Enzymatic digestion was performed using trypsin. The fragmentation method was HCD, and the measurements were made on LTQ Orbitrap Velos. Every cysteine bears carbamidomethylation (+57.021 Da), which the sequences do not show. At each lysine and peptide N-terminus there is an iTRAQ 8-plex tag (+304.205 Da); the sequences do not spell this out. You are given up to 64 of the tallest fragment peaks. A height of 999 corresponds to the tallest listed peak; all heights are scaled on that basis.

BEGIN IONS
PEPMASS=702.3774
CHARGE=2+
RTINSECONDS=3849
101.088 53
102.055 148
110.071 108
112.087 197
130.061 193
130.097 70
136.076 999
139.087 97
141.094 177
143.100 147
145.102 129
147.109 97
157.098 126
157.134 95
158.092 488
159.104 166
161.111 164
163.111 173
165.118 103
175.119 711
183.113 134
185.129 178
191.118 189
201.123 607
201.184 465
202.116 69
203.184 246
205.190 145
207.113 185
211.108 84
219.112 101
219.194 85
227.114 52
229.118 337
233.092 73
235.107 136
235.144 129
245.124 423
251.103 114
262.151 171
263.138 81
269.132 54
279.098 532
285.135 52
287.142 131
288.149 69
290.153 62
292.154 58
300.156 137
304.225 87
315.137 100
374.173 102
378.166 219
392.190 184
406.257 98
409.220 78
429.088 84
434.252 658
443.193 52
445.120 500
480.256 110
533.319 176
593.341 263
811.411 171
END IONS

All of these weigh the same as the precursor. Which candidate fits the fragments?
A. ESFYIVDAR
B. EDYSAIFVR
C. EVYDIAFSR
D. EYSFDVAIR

The peptide is EVYDIAFSR (C).

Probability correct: 0.99
Marked peaks: [(175.119, "y1"), (262.151, "y2"), (409.220, "y3"), (480.256, "y4"), (593.341, "y5"), (434.252, "b1"), (533.319, "b2"), (811.411, "b4"), (158.092, "y1-NH3"), (245.124, "y2-NH3"), (392.190, "y3-NH3"), (406.257, "a1"), (300.156, "int. DIA"), (378.166, "int. VYD"), (102.055, "imm. E"), (112.087, "imm. R-NH3"), (136.076, "imm. Y")]